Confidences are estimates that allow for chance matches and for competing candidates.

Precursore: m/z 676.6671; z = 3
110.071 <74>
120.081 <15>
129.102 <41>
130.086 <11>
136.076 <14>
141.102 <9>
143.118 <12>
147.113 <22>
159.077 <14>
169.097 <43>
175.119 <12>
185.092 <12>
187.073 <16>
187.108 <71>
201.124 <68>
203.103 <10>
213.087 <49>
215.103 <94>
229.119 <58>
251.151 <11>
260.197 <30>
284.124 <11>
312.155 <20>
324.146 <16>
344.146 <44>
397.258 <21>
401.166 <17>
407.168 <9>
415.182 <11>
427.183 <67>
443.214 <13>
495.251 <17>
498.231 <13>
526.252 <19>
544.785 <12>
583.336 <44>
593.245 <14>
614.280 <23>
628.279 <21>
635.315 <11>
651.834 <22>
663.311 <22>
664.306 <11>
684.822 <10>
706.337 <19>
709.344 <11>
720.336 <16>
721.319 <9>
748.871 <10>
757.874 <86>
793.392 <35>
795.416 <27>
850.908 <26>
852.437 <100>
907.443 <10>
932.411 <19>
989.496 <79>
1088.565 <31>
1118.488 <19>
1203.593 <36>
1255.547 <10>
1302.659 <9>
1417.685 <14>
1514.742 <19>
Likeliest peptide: VDIDAPDVDVHGPDWHLK - 99%
Mods: none; Elemental formula: C91H134N24O29; Intensity explained: 84%; Bonds covered: 15 of 17; From protein: Neuroblast differentiation-associated protein AHNAK (AHNAK, Q09666); Organism: Homo sapiens
Fragment assignments: 147.11 = y1 +K | 260.20 = y2 +L | 397.26 = y3 +H | 583.34 = y4 +W | 795.42 = y6 +PD | 852.44 = y7 +G | 989.50 = y8 +H | 495.25 = y8^2 | 1088.57 = y9 +V | 544.79 = y9^2 | 1203.59 = y10 +D | 1302.66 = y11 +V | 651.83 = y11^2 | 1417.69 = y12 +D | 709.34 = y12^2 | 1514.74 = y13 +P | 757.87 = y13^2 | 793.39 = y14^2 +A | 850.91 = y15^2 +D | 907.44 = y16^2 +I | 215.10 = b2 +VD | 443.21 = b4 +ID | 129.10 = y1-18 | 130.09 = y1-17 | 748.87 = y13-18^2 | 187.11 = a2 | 141.10 = internal AP-28 | 159.08 = internal DA-28 | 169.10 = internal AP | 185.09 = internal PD-28 | 187.07 = internal DA | 201.12 = internal DI-28 | 213.09 = internal PD | 229.12 = internal DI | 251.15 = internal HL | 284.12 = internal DAP | 312.16 = internal PDV | 324.15 = internal WH | 344.15 = internal DID | 407.17 = internal HGPD | 415.18 = internal DIDA | 427.18 = internal PDVD | 526.25 = internal PDVDV | 663.31 = internal PDVDVH | 110.07 = Imm-H

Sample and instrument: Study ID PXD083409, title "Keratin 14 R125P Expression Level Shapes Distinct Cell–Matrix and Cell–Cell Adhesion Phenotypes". The biological source of the sample is Homo sapiens. The study asks how the expression level of the dominant keratin 14 R125P mutation, which causes epidermolysis bullosa simplex, reshapes the adhesome and matrisome. Integrin adhesion complexes were isolated from isogenic human keratinocyte lines expressing defined ratios of wild-type and mutant K14 and quantified by label-free spectral-count proteomics. Cleaved with trypsin. Run on Q Exactive HF.